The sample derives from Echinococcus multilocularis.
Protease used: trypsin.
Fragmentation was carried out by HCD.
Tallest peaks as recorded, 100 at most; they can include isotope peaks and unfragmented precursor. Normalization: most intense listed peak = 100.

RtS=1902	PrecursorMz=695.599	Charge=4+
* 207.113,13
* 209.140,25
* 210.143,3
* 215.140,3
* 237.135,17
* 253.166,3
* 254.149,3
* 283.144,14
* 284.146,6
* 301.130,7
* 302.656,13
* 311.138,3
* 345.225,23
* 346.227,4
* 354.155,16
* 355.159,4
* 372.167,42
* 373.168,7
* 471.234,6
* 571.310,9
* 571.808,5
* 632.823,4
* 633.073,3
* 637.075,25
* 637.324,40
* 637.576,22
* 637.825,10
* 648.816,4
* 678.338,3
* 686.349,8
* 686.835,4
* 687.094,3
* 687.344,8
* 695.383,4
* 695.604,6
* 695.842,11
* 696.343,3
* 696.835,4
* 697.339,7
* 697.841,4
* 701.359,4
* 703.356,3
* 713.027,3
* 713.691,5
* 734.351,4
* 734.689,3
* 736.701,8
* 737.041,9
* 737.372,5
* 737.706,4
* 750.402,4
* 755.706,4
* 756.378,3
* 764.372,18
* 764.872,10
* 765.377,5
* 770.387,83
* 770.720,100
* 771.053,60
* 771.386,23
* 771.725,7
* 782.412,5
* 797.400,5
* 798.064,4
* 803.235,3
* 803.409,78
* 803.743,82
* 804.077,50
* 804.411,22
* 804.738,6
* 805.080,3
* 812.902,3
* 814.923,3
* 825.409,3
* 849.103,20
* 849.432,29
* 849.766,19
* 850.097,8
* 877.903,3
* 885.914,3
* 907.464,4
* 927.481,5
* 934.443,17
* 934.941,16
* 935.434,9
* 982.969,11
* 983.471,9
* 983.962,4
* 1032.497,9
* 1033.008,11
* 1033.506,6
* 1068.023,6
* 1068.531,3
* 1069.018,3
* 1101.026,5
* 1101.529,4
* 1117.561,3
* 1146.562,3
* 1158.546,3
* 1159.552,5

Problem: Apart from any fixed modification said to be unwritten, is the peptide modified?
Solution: Yes, namely carbamidomethylation on C14.

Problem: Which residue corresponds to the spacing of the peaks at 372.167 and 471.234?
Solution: The residue matching the gap of 99.067 is valine (V), residue mass 99.068.

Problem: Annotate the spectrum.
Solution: y3 +AVR at 345.225 | y6 +PED at 686.349 | y9²⁺ +WLR at 571.310 | y12²⁺ +PC[+57.0215]E at 764.372 | y15²⁺ +GGE at 885.914 | y16²⁺ +P at 934.443 | y18³⁺ +IR at 713.027 | y19³⁺ +A at 736.701 | y20³⁺ +T at 770.387 | y21³⁺ +V at 803.409 | y22³⁺ +H at 849.103 | y22⁴⁺ at 637.075 | b3 +AYH at 372.167 | b4 +V at 471.234 | y20-NH3²⁺ at 1146.562 | b3-H2O at 354.155 | a2 at 207.113 | precursor⁴⁺ at 695.604 | HV-CO internal at 209.140 | HV internal at 237.135 | YH internal at 301.130 | HV-CO internal+i at 210.143 | y3+i at 346.227 | b3-H2O+i at 355.159 | b3+i at 373.168 | y9²⁺+i at 571.808 | y22⁴⁺+i at 637.324 | y22⁴⁺+2i at 637.576 | y22⁴⁺+3i at 637.825 | y19³⁺+i at 737.041 | y19³⁺+2i at 737.372 | y19³⁺+3i at 737.706 | y12²⁺+i at 764.872 | y12²⁺+2i at 765.377 | y20³⁺+i at 770.720 | y20³⁺+2i at 771.053 | y20³⁺+3i at 771.386 | y21³⁺+i at 803.743 | y21³⁺+2i at 804.077 | y21³⁺+3i at 804.411 | y22³⁺+i at 849.432 | y22³⁺+2i at 849.766 | y22³⁺+3i at 850.097 | y16²⁺+i at 934.941

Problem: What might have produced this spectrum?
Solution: AYHVTAIRPGGEPC[+57.0215]EWLRPEDAVR 0.99